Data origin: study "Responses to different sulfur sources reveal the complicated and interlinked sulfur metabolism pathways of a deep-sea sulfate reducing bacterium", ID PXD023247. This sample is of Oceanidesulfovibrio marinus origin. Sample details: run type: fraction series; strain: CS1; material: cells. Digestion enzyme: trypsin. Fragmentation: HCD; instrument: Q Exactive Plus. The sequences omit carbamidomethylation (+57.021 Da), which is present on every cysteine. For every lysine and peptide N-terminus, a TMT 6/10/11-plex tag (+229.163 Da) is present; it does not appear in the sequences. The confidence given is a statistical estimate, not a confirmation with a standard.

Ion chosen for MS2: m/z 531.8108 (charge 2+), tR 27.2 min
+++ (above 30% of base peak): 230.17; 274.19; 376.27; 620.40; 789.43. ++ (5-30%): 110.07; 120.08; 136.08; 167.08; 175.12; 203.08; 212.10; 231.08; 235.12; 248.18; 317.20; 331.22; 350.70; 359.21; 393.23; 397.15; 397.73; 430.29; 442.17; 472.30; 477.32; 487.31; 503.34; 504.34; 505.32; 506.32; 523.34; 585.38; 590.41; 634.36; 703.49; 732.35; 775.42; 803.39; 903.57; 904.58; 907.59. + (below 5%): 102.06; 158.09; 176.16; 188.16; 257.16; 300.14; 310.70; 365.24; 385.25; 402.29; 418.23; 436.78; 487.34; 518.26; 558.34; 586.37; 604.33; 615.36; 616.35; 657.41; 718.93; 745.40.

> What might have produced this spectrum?
YLPADVR
Probability correct: 95%

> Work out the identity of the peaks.
136.08: imm(Y)
158.09: y1-NH3
175.12: y1
230.17: whole tag
257.16: y2-NH3
274.19: y2
365.24: a1
393.23: b1
506.32: b2
789.43: b5

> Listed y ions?
y1 and y2.

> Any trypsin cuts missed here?
None.

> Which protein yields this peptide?
Fumarate hydratase (DQK91_19500, A0A6M4XCU9), residues 23 to 29.

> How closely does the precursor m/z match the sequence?
Calc. m/z 531.8109, error -0.2 ppm.